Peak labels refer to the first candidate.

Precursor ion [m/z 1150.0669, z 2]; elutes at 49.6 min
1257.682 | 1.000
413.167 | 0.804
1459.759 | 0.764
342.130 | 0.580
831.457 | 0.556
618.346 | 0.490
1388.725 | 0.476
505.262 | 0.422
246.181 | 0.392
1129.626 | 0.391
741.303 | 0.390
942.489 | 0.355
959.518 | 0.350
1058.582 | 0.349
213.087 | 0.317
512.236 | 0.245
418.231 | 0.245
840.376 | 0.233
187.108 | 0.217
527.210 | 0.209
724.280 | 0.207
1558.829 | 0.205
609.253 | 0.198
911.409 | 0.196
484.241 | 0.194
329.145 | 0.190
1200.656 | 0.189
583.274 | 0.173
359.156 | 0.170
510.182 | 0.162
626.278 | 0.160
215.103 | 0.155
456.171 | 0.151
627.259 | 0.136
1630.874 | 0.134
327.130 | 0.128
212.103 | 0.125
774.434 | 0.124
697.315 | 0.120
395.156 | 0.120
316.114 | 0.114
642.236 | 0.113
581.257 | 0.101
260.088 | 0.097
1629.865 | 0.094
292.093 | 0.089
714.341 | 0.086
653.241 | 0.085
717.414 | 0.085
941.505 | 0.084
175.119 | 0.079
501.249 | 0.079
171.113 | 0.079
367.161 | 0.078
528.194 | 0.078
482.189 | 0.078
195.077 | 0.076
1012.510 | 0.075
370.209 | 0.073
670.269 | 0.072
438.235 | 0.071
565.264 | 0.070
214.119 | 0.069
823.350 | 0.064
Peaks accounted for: y2 = 246.181 | y4 = 418.231 | y5 = 505.262 | y6 = 618.346 | y7 = 717.414 | y8 = 774.434 | y9 = 831.457 | y10 = 959.518 | y11 = 1058.582 | y12 = 1129.626 | y13 = 1200.656 | y14 = 1257.682 | y15 = 1388.725 | y16 = 1459.759 | y17 = 1558.829 | y18 = 1629.865 | b2 = 215.103 | b3 = 329.145 | b6 = 670.269 | b7 = 741.303 | b8 = 840.376 | b9 = 911.409 | y10-H2O = 941.505 | y10-NH3 = 942.489 | b6-NH3 = 653.241 | b7-NH3 = 724.280 | b8-NH3 = 823.350 | a2 = 187.108 | int(AV) = 171.113 | int(NP) = 212.103 | int(PD) = 213.087 | int(VN) = 214.119 | int(SGD) = 260.088 | int(DEA) = 316.114 | int(NPD) = 327.130 | int(PDE) = 342.130 | int(SGDV) = 359.156 | int(AAVQ) = 370.209 | int(PDEA) = 413.167 | int(NPDE) = 456.171 | int(PDEAV) = 512.236 | int(PDEAVA) = 583.274 | y18+i = 1630.874
Candidate: DVNPDEAVAMGAAVQGGVLSGDVK
Confidence: 99%
Modified residues: none
Calculated mass: 2298.1162 Da
Precursor mass error: +1.3 ppm
Explained intensity: 83%
Bonds covered: 18 of 23
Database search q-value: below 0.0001
Protein: Chaperone protein DnaK (dnaK, B6EKA1)
Order not shown by the fragments: D1-V2, P4-E6, G21-D22, V23-K24

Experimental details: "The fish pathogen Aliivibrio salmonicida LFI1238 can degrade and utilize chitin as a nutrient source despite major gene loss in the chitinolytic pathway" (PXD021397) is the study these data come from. The sample was prepared from Aliivibrio salmonicida LFI1238. Digestion: trypsin. Instrument: Q Exactive; fragmentation: HCD.